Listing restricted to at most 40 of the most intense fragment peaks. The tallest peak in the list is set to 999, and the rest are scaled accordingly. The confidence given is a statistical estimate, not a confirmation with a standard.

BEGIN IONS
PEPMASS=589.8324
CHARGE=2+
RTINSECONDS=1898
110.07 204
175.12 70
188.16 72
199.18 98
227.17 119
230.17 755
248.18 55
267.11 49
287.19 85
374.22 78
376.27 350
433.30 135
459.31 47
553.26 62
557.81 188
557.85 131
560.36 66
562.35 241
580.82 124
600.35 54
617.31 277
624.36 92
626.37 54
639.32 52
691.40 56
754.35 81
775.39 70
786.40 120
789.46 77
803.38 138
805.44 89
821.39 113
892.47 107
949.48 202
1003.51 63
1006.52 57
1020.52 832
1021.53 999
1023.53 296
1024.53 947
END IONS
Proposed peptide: [TMT6plex]-GSGGEWK[TMT6plex], 0.99
Mods: a TMT 6/10/11-plex tag on the N-terminus and a TMT 6/10/11-plex tag on K7; Chemical formula: C47[13C]8H85N11[15N]2O15; Matched intensity: 31%; Source protein: AHNAK nucleoprotein (AHNAK, A0ABI8ARF9); Observed mass: 1177.650 Da; Residues the ladder does not order: none
Labelled peaks: {"230.17": "tag ion", "287.19": "b1+", "374.22": "b2+", "376.27": "y1+", "562.35": "y2+", "580.82": "precursor-H2O++", "617.31": "b5+", "691.40": "y3+", "775.39": "a6+", "803.38": "b6+", "805.44": "y5+", "892.47": "y6+"}

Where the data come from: The biological source of the sample is Felis catus. The sample: material: kidney cortex. Enzyme: trypsin. Data acquired on Orbitrap Fusion Lumos.